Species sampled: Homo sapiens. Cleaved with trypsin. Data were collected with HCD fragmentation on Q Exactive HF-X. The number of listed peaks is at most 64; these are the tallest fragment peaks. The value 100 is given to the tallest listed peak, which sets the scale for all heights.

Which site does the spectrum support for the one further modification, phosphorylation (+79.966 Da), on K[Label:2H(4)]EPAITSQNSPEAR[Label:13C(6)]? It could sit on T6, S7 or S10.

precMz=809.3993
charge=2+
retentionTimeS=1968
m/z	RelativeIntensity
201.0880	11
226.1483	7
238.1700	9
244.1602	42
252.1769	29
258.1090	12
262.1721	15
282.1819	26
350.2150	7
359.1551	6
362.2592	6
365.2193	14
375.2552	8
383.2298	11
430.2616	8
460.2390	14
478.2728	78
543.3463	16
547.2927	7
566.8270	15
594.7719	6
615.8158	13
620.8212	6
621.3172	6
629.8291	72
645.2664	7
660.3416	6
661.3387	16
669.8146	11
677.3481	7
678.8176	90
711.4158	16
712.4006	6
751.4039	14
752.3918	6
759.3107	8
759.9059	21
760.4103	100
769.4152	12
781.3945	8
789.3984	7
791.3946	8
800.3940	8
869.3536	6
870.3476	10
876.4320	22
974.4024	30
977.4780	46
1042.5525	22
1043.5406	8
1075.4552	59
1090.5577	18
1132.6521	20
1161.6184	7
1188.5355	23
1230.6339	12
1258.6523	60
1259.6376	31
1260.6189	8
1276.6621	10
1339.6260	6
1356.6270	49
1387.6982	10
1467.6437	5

Site assignment: S10 (K[Label:2H(4)]EPAITSQNS[Phospho]PEAR[Label:13C(6)]). When tested against y5 at 645.2664 and y6 at 759.3107, the placement at S10 holds and the placement at S7 does not. S10 accounts for y5 at 645.2664, y6 at 759.3107 and y8 at 974.4024, which T6 cannot do.

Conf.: very high, 99%
Labelled peaks: 201.0880 int EA, 244.1602 b2-H2O, 252.1769 y2, 262.1721 b2, 282.1819 int PAI, 383.2298 int PAIT, 430.2616 b4, 478.2728 y4, 543.3463 b5, 547.2927 y5-H3PO4, 594.7719 y10 2+, 629.8291 y12-H3PO4 2+, 645.2664 y5, 661.3387 y6-H3PO4, 669.8146 y12-H2O 2+, 678.8176 y12 2+, 759.3107 y6, 760.4103 p-H3PO4 2+, 789.3984 y7-H3PO4, 800.3940 p-H2O 2+, 869.3536 y7-H2O, 870.3476 y7-NH3, 876.4320 y8-H3PO4, 974.4024 y8, 977.4780 y9-H3PO4, 1042.5525 b10-H3PO4, 1075.4552 y9, 1090.5577 y10-H3PO4, 1188.5355 y10, 1258.6523 y12-H3PO4, 1356.6270 y12, 1387.6982 y13-H3PO4, 1467.6437 y13-H2O